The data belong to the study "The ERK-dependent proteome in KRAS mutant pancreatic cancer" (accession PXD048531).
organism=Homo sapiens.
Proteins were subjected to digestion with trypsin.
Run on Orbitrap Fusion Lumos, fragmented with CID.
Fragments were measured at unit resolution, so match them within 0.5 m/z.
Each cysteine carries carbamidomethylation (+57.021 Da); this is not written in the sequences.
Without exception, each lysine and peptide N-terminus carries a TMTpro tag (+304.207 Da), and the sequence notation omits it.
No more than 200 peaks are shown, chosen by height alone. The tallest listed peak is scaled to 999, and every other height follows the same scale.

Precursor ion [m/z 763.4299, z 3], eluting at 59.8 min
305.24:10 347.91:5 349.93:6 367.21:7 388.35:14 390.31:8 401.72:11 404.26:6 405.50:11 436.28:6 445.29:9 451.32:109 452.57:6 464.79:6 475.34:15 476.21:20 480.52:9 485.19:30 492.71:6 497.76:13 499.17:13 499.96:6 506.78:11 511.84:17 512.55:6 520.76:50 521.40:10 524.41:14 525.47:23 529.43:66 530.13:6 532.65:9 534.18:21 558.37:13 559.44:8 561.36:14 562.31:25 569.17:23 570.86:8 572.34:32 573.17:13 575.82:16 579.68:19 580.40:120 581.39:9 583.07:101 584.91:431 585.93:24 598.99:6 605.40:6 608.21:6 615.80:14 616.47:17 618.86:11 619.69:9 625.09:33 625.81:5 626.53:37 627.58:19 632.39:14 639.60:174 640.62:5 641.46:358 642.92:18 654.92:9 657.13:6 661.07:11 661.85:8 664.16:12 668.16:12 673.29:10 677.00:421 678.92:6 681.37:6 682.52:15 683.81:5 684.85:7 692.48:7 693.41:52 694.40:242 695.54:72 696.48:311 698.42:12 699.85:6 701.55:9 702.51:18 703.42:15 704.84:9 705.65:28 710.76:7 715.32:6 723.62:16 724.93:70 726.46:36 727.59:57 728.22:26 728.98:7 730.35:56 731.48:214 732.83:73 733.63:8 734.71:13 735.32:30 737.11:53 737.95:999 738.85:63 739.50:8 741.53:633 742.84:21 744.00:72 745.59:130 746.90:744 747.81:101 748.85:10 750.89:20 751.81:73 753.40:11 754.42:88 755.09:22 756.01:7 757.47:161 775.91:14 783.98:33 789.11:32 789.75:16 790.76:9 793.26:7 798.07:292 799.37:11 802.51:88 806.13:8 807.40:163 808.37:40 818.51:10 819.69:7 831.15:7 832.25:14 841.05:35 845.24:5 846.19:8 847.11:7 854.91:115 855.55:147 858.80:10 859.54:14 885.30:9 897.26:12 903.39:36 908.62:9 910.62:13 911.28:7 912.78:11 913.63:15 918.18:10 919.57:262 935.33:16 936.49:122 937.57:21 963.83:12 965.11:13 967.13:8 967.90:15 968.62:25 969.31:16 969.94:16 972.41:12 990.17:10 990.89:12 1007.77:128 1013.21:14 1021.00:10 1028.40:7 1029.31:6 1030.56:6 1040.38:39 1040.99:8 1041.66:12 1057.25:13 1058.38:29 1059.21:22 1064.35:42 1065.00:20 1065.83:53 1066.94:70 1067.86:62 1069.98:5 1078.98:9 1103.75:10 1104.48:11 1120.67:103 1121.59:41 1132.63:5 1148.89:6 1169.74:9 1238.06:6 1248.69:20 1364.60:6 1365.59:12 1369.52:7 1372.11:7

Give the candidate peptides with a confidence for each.
PAVTETHQLAELNEK [very high]

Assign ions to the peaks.
741.53: b11++; 584.91: b8++; 677.00: b10++; 641.46: b9++; 798.07: b12++; 919.57: b14++ or y5-NH3; 694.40: y3; 807.40: y4; 757.47: precursor-H2O+++; 936.49: y5; 580.40: y2; 854.91: b13++; 451.32: y1; 1120.67: y7; 802.51: b5; 695.54: y3 isotope; 744.00: y10++; 693.41: y9++; 520.76: b7++; 1121.59: y7 isotope; 625.09: y8++; 572.34: b3; 562.31: y2-H2O; 937.57: y5 isotope; 1248.69: y8; 573.17: b3 isotope; 581.39: y2 isotope

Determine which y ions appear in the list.
y1, y2, y3, y4, y5, y7, y8, y9 and y10.